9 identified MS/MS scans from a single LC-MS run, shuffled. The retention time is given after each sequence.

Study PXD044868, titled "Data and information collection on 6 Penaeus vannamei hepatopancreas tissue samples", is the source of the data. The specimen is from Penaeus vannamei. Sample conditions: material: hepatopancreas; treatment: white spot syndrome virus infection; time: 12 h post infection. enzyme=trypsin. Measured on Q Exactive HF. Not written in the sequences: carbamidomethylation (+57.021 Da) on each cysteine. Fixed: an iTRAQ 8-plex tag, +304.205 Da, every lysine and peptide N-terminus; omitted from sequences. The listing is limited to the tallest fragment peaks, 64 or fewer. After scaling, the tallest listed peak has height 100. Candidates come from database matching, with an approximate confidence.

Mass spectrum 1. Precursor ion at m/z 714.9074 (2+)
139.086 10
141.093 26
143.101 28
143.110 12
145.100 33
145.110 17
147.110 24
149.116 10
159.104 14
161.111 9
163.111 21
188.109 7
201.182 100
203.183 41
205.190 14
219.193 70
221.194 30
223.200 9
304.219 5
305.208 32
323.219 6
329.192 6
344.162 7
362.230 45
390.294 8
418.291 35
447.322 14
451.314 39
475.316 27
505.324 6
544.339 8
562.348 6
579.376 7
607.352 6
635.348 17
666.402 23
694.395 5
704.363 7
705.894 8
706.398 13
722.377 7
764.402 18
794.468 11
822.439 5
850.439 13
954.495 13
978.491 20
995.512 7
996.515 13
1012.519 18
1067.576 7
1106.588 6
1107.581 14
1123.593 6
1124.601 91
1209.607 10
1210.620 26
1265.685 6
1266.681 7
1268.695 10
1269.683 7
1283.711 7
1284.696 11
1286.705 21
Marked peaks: y1 +K 451.314, y2 +Q 579.376, y4 +SQ 794.468, y5 +C 954.495, y6 +L 1067.576, b1 +G 362.230, b2 +L 475.316, b3 +C 635.348, b4 +S 722.377, b5 +Q 850.439, b6 +Q 978.491, y2-NH3 562.348, b4-H2O 704.363, a2 447.322, a3 607.352, a5 822.439, parent-H2O 2+ 705.894, parent-NH3 2+ 706.398
Top candidate: GLCSQQK
Reliability: firm
Elution time: 20.4 minutes

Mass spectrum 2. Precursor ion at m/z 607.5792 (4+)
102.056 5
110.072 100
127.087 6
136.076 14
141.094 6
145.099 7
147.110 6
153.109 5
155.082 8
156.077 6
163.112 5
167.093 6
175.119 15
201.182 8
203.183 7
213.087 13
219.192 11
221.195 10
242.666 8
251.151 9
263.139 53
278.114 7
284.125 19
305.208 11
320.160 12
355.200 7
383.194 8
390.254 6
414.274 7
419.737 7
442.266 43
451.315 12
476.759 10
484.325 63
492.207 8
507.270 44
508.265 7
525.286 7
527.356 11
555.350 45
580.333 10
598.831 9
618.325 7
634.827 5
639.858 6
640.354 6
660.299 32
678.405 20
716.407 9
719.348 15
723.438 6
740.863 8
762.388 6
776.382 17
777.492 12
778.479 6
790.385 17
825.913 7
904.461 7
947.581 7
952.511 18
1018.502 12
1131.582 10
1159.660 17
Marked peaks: y1 +R 175.119, y4 +PVI 484.325, y4 2+ 242.666, y6 +GH 678.405, y9 +AVV 947.581, y11 +PD 1159.660, y11 2+ 580.333, b2 +SD 507.270, b4 +PD 719.348, b5 +A 790.385, b7 +VE 1018.502, b8 +L 1131.582, b9 2+ +H 634.827, b11 2+ +PD 740.863, b12 2+ +A 776.382, b13 2+ +V 825.913, y12-H2O 2+ 639.858, y12-NH3 2+ 640.354, y18-NH3 2+ 952.511, int. DP 213.087, int. LH 251.151, int. PDA 284.125, int. PDAV 383.194, immonium E 102.056, immonium H 110.072
Top candidate: SDPDAVELHPDAVVGHPVIR
Reliability: firm
Elution time: 35.7 minutes

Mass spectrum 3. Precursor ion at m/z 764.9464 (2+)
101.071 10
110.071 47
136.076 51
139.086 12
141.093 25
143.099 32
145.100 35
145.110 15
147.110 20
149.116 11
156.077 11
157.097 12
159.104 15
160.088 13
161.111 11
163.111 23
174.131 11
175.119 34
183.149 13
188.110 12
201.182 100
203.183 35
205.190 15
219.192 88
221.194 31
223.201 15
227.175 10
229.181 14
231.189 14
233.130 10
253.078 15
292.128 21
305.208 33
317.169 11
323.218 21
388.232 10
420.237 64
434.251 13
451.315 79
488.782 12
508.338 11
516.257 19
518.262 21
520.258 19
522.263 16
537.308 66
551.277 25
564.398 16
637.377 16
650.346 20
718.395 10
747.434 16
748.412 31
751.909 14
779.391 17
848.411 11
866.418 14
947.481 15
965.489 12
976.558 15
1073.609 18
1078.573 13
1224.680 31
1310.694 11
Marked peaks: y1 +K 451.315, y2 +I 564.398, b1 +D 420.237, b2 +M 551.277, b3 +V 650.346, b4 +E 779.391, b5 +S 866.418, b6 +V 965.489, b7 +I 1078.573, b5-H2O 848.411, b6-H2O 947.481, cleaved tag 305.208
Top candidate: DMVESVIK
Reliability: firm
Elution time: 37.9 minutes

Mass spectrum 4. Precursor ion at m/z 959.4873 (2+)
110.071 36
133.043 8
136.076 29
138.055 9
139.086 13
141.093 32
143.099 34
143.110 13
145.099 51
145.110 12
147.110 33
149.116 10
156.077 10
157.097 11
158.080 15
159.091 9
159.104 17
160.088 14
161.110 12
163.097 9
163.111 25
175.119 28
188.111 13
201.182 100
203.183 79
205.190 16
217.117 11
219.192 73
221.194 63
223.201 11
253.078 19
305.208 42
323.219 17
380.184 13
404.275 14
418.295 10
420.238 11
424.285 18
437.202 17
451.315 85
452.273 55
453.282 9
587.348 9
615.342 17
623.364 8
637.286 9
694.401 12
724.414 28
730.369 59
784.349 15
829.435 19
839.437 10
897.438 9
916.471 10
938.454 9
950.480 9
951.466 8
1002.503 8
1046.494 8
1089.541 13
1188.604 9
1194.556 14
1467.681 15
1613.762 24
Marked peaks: y1 +K 451.315, y3 +GD 623.364, y4 +T 724.414, y5 +D 839.437, y6 +Y 1002.503, y7 +S 1089.541, y8 +V 1188.604, b1 +F 452.273, b2 +Y 615.342, b3 +D 730.369, b4 +V 829.435, b5 +S 916.471, b7 +YD 1194.556, a1 424.285, a2 587.348, parent-H2O 2+ 950.480, immonium Y 136.076
Top candidate: FYDVSYDTGDK
Reliability: firm
Elution time: 39.7 minutes

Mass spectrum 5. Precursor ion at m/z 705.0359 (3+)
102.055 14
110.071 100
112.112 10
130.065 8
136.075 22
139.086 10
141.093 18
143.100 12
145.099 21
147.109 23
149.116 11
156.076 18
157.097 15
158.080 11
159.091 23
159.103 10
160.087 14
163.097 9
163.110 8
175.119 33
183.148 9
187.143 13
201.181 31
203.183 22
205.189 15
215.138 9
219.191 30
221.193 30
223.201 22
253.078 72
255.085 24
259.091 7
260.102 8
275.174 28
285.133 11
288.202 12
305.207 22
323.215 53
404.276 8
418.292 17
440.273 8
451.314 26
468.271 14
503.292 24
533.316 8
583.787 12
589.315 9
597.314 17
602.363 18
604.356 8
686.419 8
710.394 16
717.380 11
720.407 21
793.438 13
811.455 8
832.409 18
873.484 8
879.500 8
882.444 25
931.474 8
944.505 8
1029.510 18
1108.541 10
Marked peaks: y1 +R 175.119, y5 503.292, y6 +V 602.363, y7 +D 717.380, y8 +D 832.409, y9 +V 931.474, b1 +Y 468.271, b2 +E 597.314, b3 +I 710.394, b4 +T 811.455, b4-H2O 793.438, a1 440.273, immonium E 102.055, immonium Y 136.075
Top candidate: YEITLEEVDDVGVATR
Reliability: firm
Elution time: 50.5 minutes

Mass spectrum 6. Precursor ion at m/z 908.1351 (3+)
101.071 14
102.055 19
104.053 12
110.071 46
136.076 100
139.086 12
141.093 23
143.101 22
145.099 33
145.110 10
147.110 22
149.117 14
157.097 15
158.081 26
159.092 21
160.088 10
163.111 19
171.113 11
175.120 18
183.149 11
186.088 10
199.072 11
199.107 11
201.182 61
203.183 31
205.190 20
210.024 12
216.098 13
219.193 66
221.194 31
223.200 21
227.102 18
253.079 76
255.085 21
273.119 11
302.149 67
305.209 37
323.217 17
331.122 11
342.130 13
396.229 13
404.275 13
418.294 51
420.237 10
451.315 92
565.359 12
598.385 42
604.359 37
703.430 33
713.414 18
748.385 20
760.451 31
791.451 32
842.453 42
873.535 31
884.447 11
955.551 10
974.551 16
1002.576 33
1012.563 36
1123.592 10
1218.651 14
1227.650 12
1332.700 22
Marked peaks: y1 +K 451.315, y2 +F 598.385, y3 +D 713.414, y4 +E 842.453, y6 +GI 1012.563, y8 +SQ 1227.650, b1 +L 418.294, b3 +GE 604.359, b4 +V 703.430, b5 +G 760.451, b6 +L 873.535, b7 +E 1002.576, b9 +SE 1218.651, b10 +N 1332.700, y7-NH3 1123.592, int. SQG 273.119, int. SEN 331.122, immonium Q 101.071, immonium E 102.055, immonium Y 136.076
Top candidate: LGEVGLESENYSQGIEDFK
Reliability: firm
Elution time: 50.0 minutes

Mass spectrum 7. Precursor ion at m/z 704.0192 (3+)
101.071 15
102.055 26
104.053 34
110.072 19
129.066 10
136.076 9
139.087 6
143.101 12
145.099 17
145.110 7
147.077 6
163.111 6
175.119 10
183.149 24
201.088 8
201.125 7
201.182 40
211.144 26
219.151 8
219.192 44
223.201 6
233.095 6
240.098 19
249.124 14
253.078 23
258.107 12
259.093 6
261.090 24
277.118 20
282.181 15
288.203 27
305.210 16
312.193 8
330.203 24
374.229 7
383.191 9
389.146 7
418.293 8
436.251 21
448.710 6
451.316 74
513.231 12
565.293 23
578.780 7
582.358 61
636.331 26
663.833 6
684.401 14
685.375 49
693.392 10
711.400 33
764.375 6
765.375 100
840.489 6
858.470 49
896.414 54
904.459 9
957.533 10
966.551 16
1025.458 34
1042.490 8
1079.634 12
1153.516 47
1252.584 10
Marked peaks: y1 +K 451.316, y2 +M 582.358, y3 +E 711.400, y4 +F 858.470, y5 +V 957.533, b1 +M 436.251, b2 +E 565.293, b3 +A 636.331, b4 +E 765.375, b5 +M 896.414, b6 +E 1025.458, b7 +Q 1153.516, b8 +V 1252.584, y3-H2O 693.392, y10-H2O 2+ 764.375, int. EA 201.088, int. EM-CO 233.095, int. EQ-H2O 240.098, int. FE-CO 249.124, int. EQ 258.107, int. EM 261.090, int. FE 277.118, int. MEQ 389.146, immonium Q 101.071, immonium E 102.055, immonium M 104.053, cleaved tag 305.210
Top candidate: MEAEMEQVFEMK
Reliability: firm
Elution time: 54.6 minutes

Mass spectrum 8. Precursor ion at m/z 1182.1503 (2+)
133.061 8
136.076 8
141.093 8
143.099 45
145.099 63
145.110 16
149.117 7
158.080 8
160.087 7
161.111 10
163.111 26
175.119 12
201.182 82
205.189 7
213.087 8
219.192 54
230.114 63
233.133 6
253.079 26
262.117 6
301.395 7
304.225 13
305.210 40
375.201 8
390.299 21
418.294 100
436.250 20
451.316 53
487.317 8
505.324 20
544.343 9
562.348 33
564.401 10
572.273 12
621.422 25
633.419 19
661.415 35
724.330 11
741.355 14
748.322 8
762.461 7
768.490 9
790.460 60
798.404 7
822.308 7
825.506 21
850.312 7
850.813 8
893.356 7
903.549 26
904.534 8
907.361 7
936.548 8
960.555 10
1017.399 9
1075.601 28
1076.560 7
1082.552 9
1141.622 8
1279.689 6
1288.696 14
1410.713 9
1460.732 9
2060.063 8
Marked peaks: y1 +K 451.316, y2 +L 564.401, y3 +G 621.422, y4 +F 768.490, y5 +G 825.506, y8 +GMQ 1141.622, y9 +F 1288.696, y11 +GD 1460.732, b1 +I 418.294, b2 +S 505.324, b3 +G 562.348, b4 +V 661.415, b5 +E 790.460, b6 +I 903.549, b7 +G 960.555, b8 +D 1075.601, b10 +FG 1279.689, b11 +M 1410.713, y6-NH3 936.548, b2-H2O 487.317, b3-H2O 544.343, a1 390.299, a4 633.419, a5 762.461, int. GFG 262.117, int. GFGL 375.201, cleaved tag 305.210
Top candidate: ISGVEIGDFGMQGFGLK
Reliability: firm
Elution time: 54.6 minutes

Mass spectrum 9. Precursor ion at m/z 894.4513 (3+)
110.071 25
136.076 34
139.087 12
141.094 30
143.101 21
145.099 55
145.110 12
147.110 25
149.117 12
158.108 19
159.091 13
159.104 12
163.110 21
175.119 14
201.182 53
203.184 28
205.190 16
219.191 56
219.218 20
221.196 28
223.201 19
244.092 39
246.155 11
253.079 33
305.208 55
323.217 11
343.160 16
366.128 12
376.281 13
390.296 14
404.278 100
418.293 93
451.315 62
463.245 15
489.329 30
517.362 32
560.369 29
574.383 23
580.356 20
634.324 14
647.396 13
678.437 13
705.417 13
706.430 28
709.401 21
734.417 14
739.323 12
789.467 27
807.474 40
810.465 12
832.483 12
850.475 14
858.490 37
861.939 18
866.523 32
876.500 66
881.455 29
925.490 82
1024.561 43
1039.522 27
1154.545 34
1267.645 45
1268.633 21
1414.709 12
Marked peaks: y1 +K 451.315, y2 +E 580.356, y3 +E 709.401, y5 +GD 881.455, y7 +GT 1039.522, y8 +D 1154.545, y9 2+ +I 634.324, b1 +I 418.293, b2 +A 489.329, b3 +A 560.369, b4 +S 647.396, b5 +Y 810.465, b6 +D 925.490, b7 +V 1024.561, b9 +QD 1267.645, b10 +F 1414.709, a1 390.296, int. DVQ 343.160, int. SYD 366.128, immonium Y 136.076
Top candidate: IAASYDVQDFIDGTGDEEK
Reliability: firm
Elution time: 51.1 minutes